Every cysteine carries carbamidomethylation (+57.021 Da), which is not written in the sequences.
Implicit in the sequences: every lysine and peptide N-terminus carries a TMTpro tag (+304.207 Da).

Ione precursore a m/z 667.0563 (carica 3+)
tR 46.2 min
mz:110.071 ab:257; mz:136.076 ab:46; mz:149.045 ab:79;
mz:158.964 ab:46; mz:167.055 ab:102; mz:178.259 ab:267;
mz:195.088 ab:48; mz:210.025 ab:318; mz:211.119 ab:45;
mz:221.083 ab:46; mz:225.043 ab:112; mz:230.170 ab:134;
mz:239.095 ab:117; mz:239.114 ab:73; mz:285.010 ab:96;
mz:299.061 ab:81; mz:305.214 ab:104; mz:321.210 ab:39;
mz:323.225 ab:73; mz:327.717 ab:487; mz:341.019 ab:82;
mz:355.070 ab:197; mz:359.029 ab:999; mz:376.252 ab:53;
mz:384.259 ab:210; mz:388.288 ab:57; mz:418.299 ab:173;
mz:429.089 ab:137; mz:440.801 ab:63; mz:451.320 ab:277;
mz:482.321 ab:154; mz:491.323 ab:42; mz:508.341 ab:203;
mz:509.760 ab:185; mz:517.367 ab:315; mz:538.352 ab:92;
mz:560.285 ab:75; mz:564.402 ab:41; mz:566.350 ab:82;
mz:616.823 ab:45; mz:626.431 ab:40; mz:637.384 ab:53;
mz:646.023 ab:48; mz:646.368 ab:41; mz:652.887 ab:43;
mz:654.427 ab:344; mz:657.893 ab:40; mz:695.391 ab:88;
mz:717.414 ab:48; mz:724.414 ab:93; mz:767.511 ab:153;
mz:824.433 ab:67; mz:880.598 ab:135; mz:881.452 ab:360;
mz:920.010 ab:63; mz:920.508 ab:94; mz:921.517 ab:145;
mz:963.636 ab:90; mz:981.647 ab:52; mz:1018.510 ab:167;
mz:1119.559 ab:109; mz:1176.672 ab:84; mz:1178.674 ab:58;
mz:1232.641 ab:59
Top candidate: LVHIITHGEEKD
Conf.: 99%
Could also be: none
PTMs: only the fixed ones; Monoisotopic mass: 1998.1395 Da; Explained intensity: 48%; Source protein: Myosin regulatory light chain 2, ventricular/cardiac muscle isoform (Myl2, P51667); Location: 155-166; Species: Mus musculus; Neutral mass: 1998.147 Da; Specificity: one end was not made by the enzyme; Residues the ladder does not order: K11-D12
Fragment annotation: [(110.07, "H immonium"), (195.09, "internal HG"), (211.12, "internal TH-CO"), (239.11, "internal TH"), (305.21, "cleaved tag"), (327.72, "b(3)^2+"), (384.26, "b(4)^2+"), (418.30, "b(1)"), (440.80, "b(5)^2+"), (482.32, "b(6)-H2O^2+"), (491.32, "b(6)^2+"), (509.76, "y(6)^2+"), (517.37, "b(2)"), (560.29, "y(7)^2+"), (566.35, "y(2)"), (616.82, "y(8)^2+"), (626.43, "a(3)"), (652.89, "b(9)^2+"), (654.43, "b(3)"), (695.39, "y(3)"), (717.41, "b(10)^2+"), (767.51, "b(4)"), (824.43, "y(4)"), (880.60, "b(5)"), (881.45, "y(5)"), (963.64, "b(6)-H2O"), (981.65, "b(6)"), (1018.51, "y(6)"), (1119.56, "y(7)"), (1232.64, "y(8)")]

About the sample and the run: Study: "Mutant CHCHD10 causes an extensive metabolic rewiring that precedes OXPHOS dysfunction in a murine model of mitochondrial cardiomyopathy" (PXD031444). The sample originates from Mus musculus. Conditions of this sample: material: heart. Digestion enzyme: trypsin. Fragmentation was carried out by HCD, with Orbitrap Fusion Lumos as the instrument.